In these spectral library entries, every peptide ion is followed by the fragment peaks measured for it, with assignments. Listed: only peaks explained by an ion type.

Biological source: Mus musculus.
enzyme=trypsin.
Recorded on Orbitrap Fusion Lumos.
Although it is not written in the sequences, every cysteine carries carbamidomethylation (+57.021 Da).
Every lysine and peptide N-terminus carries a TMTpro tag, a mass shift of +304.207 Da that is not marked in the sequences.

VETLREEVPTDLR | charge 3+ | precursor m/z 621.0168
- 158.092 ... 5 y1-NH3
- 175.119 ... 26 y1
- 271.175 ... 9 y2-NH3
- 288.203 ... 100 y2
- 305.214 ... 19 tag ion
- 314.134 ... 4 internal PTD
- 404.282 ... 7 b1
- 533.324 ... 5 b2
- 581.325 ... 15 b7++
- 601.330 ... 7 y5
- 630.859 ... 5 b8++
- 634.373 ... 5 b3
- 664.861 ... 4 y11++
- 700.398 ... 5 y6
- 1573.837 ... 37 b11
Estimated confidence: 0.99

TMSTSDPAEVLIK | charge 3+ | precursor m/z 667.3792
- 141.102 ... 8 internal PA-CO
- 169.097 ... 14 internal PA
- 201.087 ... 3 internal AE
- 284.124 ... 3 internal DPA
- 298.139 ... 30 internal PAE
- 305.214 ... 8 tag ion
- 406.261 ... 8 b1
- 413.166 ... 3 internal DPAE
- 451.319 ... 57 y1
- 537.301 ... 11 b2
- 564.403 ... 45 y2
- 606.323 ... 6 b3-H2O
- 624.333 ... 11 b3
- 677.486 ... 21 y3
- 707.370 ... 3 b4-H2O
- 725.381 ... 8 b4
- 776.554 ... 6 y4
- 812.412 ... 8 b5
- 905.596 ... 2 y5
- 909.428 ... 16 b6-H2O
- 927.438 ... 100 b6
- 1006.482 ... 3 b7-H2O
- 1024.492 ... 19 b7
- 1095.528 ... 15 b8
- 1224.570 ... 19 b9
Estimated confidence: 0.99